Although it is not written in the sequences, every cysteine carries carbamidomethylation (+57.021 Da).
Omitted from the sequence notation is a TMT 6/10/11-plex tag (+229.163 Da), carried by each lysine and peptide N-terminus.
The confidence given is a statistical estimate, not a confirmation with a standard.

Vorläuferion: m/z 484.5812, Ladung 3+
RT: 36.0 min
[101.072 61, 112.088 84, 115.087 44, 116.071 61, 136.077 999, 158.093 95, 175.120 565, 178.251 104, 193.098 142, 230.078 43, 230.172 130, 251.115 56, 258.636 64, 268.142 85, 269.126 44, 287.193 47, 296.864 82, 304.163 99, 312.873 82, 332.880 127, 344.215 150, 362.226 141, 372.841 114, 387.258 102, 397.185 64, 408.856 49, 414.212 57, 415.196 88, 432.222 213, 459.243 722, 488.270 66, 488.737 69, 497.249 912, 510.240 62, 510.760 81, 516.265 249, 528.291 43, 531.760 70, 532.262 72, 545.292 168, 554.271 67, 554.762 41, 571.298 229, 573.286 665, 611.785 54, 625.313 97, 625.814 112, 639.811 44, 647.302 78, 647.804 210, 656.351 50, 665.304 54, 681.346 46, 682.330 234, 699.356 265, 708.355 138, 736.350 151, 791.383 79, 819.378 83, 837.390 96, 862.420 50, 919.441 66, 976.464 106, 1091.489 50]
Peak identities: 175.120 -> y1 | 304.163 -> y2 | 432.222 -> y3 | 497.249 -> y8 2+ | 554.762 -> y9 2+ | 287.193 -> b1 | 344.215 -> b2 | 459.243 -> b3 | 516.265 -> b4 | 573.286 -> b5 | 736.350 -> b6 | 510.760 -> b8 2+ | 158.093 -> y1-NH3 | 414.212 -> y3-H2O | 415.196 -> y3-NH3 | 571.298 -> y4-NH3 | 699.356 -> y5-NH3 | 862.420 -> y6-NH3 | 919.441 -> y7-NH3 | 976.464 -> y8-NH3 | 488.737 -> y8-NH3 2+ | 1091.489 -> y9-NH3 | 488.270 -> a4 | 545.292 -> a5 | 708.355 -> a6 | 230.078 -> internal GN(+0.98)G | 101.072 -> imm(Q) | 112.088 -> imm(R-NH3) | 136.077 -> imm(Y) | 230.172 -> tag ion
Best candidate: GGN(+0.98)GGYQRQER
Chance of being right: 0.99
Other possibilities: nothing close
PTMs: deamidation on N3
Formula: C56[13C]4H95N20[15N]O21
Monoisotopic mass: 1450.7116 Da
Explained intensity: 70%
Bond coverage: 9 of 10
Taxon: Desulfitobacterium hafniense
Residues the ladder does not order: Q7-R8

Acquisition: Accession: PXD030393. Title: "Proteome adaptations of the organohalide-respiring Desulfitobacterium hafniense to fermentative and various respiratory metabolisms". Species of origin: Desulfitobacterium hafniense DCB-2. Sample details: strain: DCB-2; material: cells; extract: OFF-Gel peptide fraction; fraction: 07. The protease used was trypsin. Fragmentation was carried out by HCD, with Orbitrap Fusion Lumos as the instrument.